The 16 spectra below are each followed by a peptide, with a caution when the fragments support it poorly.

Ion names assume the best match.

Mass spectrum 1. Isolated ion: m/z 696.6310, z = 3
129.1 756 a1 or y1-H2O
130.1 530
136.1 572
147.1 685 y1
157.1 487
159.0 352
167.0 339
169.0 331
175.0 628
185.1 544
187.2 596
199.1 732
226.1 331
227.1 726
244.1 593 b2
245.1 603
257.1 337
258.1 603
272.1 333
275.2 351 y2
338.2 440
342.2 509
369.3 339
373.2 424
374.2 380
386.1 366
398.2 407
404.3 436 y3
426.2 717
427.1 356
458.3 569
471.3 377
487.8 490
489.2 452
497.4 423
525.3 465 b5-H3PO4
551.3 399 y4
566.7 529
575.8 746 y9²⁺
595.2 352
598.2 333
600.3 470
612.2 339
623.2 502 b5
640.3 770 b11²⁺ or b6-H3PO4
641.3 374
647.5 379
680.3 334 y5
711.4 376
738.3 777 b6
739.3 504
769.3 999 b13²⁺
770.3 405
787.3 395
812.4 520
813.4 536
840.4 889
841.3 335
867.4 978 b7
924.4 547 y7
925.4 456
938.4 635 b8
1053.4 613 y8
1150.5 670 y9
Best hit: RSS[Phospho]LVDEAPEDEEFEQK
Estimated confidence: 0.75
Other possibilities: RS[Phospho]SLVDEAPEDEEFEQK [0.25]

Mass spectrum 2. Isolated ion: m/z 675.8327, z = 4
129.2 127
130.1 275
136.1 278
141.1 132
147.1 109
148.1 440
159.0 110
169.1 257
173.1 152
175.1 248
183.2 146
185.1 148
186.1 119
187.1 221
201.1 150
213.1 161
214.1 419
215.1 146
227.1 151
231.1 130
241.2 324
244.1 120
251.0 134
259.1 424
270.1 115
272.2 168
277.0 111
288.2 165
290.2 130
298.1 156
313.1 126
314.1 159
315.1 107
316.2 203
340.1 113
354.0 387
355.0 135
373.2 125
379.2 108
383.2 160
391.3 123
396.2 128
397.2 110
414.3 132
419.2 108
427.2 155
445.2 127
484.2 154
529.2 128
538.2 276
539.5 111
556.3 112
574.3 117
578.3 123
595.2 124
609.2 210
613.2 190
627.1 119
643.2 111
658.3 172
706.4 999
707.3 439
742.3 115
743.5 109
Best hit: none found

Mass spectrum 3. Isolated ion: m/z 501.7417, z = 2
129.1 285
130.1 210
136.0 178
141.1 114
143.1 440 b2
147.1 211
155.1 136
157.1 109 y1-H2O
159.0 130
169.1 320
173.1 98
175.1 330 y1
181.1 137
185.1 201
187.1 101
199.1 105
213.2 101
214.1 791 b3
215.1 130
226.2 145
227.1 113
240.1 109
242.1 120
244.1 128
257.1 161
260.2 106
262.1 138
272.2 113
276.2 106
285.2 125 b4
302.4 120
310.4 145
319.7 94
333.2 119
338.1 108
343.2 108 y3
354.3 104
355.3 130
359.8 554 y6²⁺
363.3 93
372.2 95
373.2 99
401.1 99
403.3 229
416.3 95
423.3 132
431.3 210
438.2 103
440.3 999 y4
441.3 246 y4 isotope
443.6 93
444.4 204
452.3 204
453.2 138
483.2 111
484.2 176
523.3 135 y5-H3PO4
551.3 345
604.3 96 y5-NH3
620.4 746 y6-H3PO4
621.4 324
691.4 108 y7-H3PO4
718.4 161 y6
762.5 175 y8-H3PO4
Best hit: AAAAPT[Phospho]PPAR
Estimated confidence: 0.99
Other possibilities: none
Molecular formula: C40H68N13O15P; Calculated mass: 1001.4695 Da; Mass error: -0.7 ppm; Bond coverage: 6 of 9

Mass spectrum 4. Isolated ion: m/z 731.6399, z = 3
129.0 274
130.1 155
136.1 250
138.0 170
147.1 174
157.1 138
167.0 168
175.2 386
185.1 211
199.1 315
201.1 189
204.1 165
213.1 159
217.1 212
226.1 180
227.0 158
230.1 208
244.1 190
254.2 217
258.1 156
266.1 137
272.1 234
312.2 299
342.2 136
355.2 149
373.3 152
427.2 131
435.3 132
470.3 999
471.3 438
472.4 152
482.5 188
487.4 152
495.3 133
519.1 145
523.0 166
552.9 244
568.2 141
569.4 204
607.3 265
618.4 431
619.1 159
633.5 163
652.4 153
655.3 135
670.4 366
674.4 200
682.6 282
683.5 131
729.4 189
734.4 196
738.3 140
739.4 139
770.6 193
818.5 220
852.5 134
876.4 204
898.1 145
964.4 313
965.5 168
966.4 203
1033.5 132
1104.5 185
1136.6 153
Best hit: unknown

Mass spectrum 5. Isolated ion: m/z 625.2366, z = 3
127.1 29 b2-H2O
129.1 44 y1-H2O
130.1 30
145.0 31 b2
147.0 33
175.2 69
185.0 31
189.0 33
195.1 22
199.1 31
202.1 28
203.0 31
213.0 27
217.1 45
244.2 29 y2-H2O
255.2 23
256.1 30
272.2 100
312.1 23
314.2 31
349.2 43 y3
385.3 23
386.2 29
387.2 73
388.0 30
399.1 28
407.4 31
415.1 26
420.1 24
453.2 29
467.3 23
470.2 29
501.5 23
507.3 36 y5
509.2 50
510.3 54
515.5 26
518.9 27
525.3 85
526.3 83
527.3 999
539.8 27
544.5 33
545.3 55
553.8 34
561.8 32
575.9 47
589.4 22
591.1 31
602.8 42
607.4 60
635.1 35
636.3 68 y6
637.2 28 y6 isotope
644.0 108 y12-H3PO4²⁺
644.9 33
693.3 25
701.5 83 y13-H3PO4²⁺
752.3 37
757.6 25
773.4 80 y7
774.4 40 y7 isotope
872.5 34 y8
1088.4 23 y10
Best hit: GSETDT[Phospho]DSEVHESASDK
Estimated confidence: 0.55
Other possibilities: GSETDTDS[Phospho]EVHESASDK [0.15]; GSET[Phospho]DTDSEVHESASDK [0.15]; GS[Phospho]ETDTDSEVHESASDK [0.10]

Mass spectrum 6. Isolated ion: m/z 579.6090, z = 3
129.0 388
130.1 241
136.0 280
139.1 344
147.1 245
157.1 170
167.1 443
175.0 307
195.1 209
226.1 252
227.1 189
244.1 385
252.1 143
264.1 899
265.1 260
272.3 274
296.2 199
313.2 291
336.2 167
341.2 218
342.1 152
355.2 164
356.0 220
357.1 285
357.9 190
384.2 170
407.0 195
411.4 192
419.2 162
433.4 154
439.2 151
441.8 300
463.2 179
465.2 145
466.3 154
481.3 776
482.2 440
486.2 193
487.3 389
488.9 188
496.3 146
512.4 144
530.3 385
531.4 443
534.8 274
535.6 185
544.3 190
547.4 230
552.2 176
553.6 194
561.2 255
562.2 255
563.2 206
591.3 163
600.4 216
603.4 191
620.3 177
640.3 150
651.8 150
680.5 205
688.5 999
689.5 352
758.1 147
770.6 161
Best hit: no reliable match

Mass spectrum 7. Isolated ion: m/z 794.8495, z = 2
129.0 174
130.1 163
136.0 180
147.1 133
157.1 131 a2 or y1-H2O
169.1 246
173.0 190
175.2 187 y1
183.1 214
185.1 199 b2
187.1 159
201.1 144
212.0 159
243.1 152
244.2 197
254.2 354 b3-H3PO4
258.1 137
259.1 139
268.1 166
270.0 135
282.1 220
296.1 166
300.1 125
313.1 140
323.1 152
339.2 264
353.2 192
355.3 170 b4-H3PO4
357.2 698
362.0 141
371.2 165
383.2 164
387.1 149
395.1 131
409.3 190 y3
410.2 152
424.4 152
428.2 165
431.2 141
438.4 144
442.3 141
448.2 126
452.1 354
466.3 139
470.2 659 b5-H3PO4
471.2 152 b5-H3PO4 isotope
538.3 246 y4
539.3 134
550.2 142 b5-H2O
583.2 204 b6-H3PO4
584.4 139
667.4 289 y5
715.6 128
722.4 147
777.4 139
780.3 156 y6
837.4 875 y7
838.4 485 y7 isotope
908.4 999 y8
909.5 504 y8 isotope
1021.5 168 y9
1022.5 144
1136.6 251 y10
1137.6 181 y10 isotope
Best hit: [Acetyl]-AAS[Phospho]TDIAGLEESFR
Estimated confidence: 0.85
Other possibilities: [Acetyl]-AAST[Phospho]DIAGLEESFR [0.15]
Molecular formula: C64H102N17O28P; Calculated mass: 1587.6818 Da; Mass error: +1.7 ppm; Bond coverage: 10 of 13

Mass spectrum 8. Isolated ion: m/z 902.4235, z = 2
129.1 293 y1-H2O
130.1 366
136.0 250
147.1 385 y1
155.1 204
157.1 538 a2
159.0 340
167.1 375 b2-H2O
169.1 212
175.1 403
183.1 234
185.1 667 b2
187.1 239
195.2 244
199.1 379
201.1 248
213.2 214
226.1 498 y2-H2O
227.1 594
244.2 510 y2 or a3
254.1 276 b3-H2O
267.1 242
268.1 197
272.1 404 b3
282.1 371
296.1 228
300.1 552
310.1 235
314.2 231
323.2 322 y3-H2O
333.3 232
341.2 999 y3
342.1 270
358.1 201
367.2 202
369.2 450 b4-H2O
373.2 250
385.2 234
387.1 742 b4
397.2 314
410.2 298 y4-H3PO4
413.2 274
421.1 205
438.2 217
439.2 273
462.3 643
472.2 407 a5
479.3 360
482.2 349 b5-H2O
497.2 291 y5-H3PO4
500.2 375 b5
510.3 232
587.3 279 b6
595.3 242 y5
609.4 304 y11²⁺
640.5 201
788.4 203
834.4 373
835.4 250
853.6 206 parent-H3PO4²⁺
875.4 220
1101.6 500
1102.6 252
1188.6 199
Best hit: SPSDLSPESPVLSS[Phospho]PPK
Estimated confidence: 0.50
Other possibilities: SPSDLSPESPVLS[Phospho]SPPK [0.45]

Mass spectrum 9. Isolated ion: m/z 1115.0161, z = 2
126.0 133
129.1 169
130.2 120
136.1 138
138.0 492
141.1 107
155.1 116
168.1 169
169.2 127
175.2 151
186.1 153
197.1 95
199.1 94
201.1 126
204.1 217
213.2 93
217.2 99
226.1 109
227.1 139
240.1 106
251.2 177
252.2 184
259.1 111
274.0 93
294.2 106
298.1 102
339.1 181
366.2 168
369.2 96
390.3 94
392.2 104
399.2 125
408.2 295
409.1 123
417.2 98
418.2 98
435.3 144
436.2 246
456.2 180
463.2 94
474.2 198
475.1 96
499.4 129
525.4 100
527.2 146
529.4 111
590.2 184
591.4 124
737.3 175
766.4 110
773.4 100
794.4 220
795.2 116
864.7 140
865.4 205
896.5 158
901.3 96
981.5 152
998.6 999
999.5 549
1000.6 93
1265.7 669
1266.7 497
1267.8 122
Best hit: no peptide assigned

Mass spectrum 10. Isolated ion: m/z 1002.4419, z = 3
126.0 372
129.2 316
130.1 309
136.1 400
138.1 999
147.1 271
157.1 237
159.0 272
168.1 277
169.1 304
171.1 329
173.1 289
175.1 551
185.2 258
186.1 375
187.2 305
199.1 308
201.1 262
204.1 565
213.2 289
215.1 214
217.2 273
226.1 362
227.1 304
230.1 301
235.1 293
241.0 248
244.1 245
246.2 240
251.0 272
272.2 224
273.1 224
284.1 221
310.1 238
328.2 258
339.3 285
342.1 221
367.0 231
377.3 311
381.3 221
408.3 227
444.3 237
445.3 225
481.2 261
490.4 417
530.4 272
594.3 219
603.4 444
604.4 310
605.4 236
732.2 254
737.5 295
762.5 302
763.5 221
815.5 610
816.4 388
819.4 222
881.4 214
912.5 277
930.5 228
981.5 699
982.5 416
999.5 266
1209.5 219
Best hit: unidentified

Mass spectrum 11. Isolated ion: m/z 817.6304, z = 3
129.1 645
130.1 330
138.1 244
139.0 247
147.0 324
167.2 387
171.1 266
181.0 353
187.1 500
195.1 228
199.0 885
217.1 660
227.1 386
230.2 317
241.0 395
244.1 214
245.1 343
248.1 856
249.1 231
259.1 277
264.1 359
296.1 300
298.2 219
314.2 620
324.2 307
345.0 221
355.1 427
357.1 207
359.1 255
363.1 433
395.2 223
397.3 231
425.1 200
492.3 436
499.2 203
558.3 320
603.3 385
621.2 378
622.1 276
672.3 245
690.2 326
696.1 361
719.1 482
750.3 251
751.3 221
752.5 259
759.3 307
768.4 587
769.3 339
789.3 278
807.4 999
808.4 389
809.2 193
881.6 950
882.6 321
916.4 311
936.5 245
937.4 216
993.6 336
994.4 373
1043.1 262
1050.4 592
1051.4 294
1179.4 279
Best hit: unidentified

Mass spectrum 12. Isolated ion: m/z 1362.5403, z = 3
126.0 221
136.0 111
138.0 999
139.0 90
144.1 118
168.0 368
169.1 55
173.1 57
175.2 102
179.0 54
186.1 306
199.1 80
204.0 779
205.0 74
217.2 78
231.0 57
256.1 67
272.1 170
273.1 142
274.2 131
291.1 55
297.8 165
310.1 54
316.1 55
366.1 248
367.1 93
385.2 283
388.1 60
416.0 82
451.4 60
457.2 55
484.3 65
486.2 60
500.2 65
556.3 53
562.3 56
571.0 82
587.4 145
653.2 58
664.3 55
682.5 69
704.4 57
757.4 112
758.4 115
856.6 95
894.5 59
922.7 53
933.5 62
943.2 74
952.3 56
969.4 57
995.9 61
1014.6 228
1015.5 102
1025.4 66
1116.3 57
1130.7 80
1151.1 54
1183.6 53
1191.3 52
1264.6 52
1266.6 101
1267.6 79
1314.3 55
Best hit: unidentified

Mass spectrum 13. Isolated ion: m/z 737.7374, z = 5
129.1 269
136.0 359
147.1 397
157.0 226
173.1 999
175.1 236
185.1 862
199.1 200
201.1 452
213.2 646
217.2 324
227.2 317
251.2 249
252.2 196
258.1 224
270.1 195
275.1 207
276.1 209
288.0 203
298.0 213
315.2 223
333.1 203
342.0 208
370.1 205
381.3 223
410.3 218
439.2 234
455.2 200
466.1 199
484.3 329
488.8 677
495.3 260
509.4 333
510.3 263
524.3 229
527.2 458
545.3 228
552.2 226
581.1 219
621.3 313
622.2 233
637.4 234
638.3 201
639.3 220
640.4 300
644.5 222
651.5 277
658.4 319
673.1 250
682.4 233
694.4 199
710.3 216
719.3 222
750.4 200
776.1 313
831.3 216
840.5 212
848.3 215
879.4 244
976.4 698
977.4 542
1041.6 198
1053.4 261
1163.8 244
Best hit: unknown

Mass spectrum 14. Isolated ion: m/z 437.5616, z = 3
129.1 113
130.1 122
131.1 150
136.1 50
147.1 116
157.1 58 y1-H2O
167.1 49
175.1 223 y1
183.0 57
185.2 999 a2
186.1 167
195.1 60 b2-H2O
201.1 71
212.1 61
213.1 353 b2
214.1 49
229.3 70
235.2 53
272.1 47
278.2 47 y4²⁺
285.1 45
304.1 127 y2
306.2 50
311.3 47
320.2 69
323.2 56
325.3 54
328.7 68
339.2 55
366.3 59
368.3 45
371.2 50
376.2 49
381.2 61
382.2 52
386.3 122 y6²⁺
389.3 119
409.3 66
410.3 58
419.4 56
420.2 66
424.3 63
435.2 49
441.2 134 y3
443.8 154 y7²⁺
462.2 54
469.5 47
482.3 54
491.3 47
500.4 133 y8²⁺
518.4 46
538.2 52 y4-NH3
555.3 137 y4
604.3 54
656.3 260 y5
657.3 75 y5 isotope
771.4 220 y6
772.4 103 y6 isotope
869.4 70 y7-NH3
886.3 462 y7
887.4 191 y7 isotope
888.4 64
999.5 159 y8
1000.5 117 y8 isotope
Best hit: VLVLDDTNHER
Estimated confidence: 0.90
Other possibilities: none
Molecular formula: C55H91N17O20; Calculated mass: 1309.6626 Da; Mass error: +0.3 ppm; Bond coverage: 9 of 10

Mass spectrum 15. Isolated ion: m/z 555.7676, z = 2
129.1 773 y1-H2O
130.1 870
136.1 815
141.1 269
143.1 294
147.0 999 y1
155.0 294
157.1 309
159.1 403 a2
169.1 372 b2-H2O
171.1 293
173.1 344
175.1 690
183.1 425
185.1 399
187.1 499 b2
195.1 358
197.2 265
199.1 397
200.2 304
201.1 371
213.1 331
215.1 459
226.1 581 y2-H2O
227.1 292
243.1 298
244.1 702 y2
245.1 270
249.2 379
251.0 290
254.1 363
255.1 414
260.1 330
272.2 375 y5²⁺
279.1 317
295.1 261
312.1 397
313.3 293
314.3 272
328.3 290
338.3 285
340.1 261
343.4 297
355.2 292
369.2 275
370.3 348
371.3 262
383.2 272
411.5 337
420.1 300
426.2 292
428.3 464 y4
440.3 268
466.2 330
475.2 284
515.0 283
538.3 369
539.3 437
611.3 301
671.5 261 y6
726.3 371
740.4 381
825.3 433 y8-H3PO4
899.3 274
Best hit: ADAT[Phospho]KDLAPK as its M+1 isotope
Estimated confidence: 0.99
Other possibilities: none
Molecular formula: C44H77N12O19P; Calculated mass: 1108.5166 Da; Bond coverage: 6 of 9

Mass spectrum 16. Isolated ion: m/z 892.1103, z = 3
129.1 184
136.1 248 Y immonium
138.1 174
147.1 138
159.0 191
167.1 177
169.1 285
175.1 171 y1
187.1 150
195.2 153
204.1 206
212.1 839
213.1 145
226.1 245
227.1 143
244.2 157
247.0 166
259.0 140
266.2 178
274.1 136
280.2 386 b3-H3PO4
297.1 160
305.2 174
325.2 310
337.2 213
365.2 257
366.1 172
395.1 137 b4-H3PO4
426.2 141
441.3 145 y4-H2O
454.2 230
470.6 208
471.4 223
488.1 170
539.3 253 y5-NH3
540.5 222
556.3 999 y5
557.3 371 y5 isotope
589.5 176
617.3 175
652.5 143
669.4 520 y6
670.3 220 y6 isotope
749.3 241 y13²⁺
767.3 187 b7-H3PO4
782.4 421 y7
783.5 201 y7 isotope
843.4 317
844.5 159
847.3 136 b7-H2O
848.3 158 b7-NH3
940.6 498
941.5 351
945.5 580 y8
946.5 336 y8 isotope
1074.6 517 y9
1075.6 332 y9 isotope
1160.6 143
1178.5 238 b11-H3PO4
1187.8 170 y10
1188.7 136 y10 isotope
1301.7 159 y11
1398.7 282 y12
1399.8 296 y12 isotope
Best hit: T[Phospho]PVDDKEPQSVPNIEYLLPNIGR
Estimated confidence: 0.98
Other possibilities: none
Molecular formula: C115H185N30O41P; Calculated mass: 2673.3051 Da; Mass error: +1.5 ppm; Bond coverage: 10 of 22

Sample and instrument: Sampled organism(s): Mus musculus. Mass spectrometer: Orbitrap Fusion Lumos. MS2 resolution: low (0.5 m/z tolerance).